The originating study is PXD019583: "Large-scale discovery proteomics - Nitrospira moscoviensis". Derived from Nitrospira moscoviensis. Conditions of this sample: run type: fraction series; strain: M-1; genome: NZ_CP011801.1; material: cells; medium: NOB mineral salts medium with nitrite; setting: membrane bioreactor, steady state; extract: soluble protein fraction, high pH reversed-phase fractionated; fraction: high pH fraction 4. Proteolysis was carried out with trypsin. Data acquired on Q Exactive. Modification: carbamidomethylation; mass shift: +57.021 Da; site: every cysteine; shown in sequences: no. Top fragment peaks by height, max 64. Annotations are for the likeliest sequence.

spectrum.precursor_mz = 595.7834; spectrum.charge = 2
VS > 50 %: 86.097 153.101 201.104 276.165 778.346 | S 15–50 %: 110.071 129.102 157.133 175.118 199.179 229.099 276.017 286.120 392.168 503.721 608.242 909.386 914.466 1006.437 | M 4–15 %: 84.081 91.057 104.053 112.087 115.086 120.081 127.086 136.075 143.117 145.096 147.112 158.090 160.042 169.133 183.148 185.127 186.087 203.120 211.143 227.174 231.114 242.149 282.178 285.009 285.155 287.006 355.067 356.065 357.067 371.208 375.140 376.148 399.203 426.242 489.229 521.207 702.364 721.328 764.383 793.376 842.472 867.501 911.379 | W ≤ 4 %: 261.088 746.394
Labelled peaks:
- 86.097: Imm-L/I
- 104.053: Imm-M
- 112.087: Imm-R-NH3
- 157.133: a(2)
- 158.090: y(1)-NH3
- 175.118: y(1)
- 183.148: internal LP-CO
- 185.127: b(2)
- 201.104: internal PM-CO
- 211.143: internal LP
- 229.099: internal PM
- 282.178: b(3)
- 286.120: internal PMG
- 375.140: y(3)-NH3
- 392.168: y(3)
- 399.203: internal LPMG
- 503.721: y(9)²⁺
- 521.207: y(4)
- 608.242: y(5)
- 721.328: y(6)
- 778.346: y(7)
- 909.386: y(8)
- 1006.437: y(9)
Suggested sequence: ALPMGLSEGCR
Confidence: confident
Also possible: none
Modified residues: only the fixed ones
Formula: C48H83N15O16S2
Monoisotopic mass: 1189.5584 Da
Cleavages seen: 8 of 10
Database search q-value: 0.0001
Source protein: Oxidoreductase domain protein (NITMOv2_3407, A0A0K2GG17)
Measured neutral mass: 1189.552 Da